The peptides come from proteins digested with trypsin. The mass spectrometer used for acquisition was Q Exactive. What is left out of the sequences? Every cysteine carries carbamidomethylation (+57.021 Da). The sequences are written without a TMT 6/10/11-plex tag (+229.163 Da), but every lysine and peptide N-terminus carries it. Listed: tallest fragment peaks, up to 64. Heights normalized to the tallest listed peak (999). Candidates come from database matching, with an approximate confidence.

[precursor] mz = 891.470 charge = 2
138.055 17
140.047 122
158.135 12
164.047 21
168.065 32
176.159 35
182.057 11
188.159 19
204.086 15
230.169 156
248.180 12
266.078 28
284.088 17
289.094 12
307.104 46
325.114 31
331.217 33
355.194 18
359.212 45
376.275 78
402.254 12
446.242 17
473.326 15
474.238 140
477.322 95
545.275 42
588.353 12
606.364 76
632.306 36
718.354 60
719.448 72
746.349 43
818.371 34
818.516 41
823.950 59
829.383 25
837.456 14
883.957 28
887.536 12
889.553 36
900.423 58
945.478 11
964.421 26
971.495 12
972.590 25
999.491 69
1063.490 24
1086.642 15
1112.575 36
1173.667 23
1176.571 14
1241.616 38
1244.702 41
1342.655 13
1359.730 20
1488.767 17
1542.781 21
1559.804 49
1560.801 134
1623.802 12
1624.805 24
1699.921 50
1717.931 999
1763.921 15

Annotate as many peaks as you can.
{"376.275": "y(1) +K", "477.322": "y(2) +T", "606.364": "y(3) +E", "719.448": "y(4) +I", "818.516": "y(5) +V", "889.553": "y(6) +A", "359.212": "b(1) +E", "474.238": "b(2) +D", "545.275": "b(3) +A", "632.306": "b(4) +S", "746.349": "b(5) +N", "964.421": "b(7) +M(+15.99)A", "1063.490": "b(8) +V", "1176.571": "b(9) +I", "588.353": "y(3)-H2O", "972.590": "y(7)-CH4SO", "1173.667": "y(9)-CH4SO", "1244.702": "y(10)-CH4SO", "1359.730": "y(11)-CH4SO", "829.383": "b(6)-CH4SO", "900.423": "b(7)-CH4SO", "999.491": "b(8)-CH4SO", "1112.575": "b(9)-CH4SO", "1241.616": "b(10)-CH4SO", "331.217": "a(1)", "446.242": "a(2)", "718.354": "a(5)", "230.169": "whole tag"}

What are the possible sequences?
EDASNM(+15.99)AVIETK
Match confidence: 99%

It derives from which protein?
Alpha-macroglobulin receptor-binding domain-containing protein (NEMVEDRAFT_v1g11150, A7SSB9), residues 466 to 477.

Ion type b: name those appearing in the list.
b1, b2, b3, b4, b5, b7, b8 and b9.